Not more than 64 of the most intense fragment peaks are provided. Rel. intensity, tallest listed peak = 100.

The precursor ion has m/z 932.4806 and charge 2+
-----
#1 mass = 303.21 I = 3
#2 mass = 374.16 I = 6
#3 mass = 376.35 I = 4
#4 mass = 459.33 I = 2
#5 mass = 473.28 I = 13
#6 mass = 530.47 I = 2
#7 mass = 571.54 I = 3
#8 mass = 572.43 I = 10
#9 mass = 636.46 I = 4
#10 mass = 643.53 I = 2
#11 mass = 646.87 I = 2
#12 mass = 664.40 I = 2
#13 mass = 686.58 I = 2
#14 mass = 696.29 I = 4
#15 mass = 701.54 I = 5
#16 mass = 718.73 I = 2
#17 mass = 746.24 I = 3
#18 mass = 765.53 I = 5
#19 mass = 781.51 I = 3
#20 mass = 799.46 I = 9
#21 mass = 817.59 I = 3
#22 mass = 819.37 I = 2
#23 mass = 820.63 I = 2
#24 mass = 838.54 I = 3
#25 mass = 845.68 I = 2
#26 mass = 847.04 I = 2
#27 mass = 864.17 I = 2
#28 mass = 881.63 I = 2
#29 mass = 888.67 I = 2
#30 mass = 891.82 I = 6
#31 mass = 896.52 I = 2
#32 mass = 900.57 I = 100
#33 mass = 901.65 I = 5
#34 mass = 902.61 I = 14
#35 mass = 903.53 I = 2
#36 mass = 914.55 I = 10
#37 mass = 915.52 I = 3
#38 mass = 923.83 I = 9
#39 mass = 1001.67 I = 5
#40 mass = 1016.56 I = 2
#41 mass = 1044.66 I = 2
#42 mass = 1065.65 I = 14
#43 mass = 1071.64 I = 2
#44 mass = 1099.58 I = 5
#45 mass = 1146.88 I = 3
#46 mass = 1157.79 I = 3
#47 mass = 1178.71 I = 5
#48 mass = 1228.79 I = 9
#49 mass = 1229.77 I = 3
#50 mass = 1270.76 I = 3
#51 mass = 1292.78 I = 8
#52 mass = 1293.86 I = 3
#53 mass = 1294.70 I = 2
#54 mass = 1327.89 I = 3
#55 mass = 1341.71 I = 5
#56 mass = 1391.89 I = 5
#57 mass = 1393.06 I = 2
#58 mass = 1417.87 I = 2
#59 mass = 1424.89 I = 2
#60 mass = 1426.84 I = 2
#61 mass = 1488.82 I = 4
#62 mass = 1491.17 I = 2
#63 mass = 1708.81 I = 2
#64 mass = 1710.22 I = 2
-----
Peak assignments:
mz,ion
303.21,b2
374.16,b3
376.35,y1
473.28,b4
572.43,b5
636.46,y3
646.87,y8^2+
765.53,y4
799.46,b7
902.61,y5
903.53,y5 iso1
923.83,p-H2O^2+
1065.65,y6
1099.58,b9
1178.71,y7
1228.79,b10
1229.77,b10 iso1
1292.78,y8
1293.86,y8 iso1
1341.71,b11
1391.89,y9
1393.06,y9 iso1
1488.82,b12
Sequences that fit:
#1 [+42.0106]-MEAVVNLYHELM[+15.9949]K[+229.1629] (prob. 99%)
Mods: acetylation on the N-terminus, oxidation on M12 and a TMT 6/10/11-plex tag on K13; Calculated monoisotopic mass: 1862.9473 Da; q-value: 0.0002; Source protein: Very long chain fatty acid elongase 1 (Elovl1, Q9JLJ5); Taxon: Mus musculus; Measured neutral mass: 1862.947 Da; Residues whose order the peaks leave open: M1-E2

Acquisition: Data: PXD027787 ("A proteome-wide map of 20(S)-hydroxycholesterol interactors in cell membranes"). Species: Mus musculus. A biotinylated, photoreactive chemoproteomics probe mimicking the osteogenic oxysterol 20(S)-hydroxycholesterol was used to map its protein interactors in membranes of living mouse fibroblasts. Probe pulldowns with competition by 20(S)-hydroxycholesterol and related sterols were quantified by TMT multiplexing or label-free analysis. The sample: strain: NIH3T3; material: cell lysate; extract: biotinylated 20(S)-hydroxycholesterol probe pulldown; method: TMT10plex labelling, real-time search. The protease used was trypsin. Fragmentation was done with CID. Fragment m/z values are accurate only to about 0.5.